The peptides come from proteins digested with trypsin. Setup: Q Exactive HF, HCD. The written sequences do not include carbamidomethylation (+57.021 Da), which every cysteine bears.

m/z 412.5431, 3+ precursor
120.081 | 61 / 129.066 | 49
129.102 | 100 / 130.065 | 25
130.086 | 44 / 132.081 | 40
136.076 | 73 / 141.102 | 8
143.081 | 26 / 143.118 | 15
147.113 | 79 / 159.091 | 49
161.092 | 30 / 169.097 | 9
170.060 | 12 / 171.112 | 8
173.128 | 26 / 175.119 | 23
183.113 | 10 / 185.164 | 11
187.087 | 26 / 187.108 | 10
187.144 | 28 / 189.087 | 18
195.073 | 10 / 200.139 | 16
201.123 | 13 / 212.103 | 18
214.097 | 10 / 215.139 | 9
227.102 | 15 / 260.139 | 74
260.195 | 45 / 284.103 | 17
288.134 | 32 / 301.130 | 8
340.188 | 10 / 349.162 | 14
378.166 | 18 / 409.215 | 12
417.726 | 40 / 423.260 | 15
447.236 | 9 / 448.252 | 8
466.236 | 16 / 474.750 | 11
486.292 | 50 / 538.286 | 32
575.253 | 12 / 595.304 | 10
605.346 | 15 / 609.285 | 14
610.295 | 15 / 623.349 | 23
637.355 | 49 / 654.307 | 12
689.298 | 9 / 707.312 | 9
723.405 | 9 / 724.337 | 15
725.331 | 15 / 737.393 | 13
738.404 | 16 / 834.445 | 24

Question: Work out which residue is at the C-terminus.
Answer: Lysine, written K.

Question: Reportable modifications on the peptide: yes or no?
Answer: No modification to report.

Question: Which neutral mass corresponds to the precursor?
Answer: Evaluating 3 × (m/z − 1.00728) gives 1234.607 Da.

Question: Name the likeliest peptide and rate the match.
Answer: {"TWNPNHPELK": "very high"}

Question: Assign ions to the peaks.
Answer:
129.102 → y1-H2O
147.113 → y1
260.139 → a2
486.292 → y4
159.091 → imm. W
260.195 → y2
130.086 → y1-NH3
417.726 → y7(2+)
288.134 → b2
834.445 → y7
623.349 → y5
466.236 → y8-NH3(2+)
349.162 → PNH internal
737.393 → y6
575.253 → PNHPE internal
409.215 → y7-NH3(2+)
474.750 → y8(2+)
340.188 → PEL internal

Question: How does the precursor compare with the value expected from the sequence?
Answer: m/z (calc) = 412.5438; error = -1.6 ppm.

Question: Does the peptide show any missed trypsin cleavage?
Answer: No, none.

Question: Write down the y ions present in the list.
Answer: y1, y2, y4, y5, y6, y7 and y8.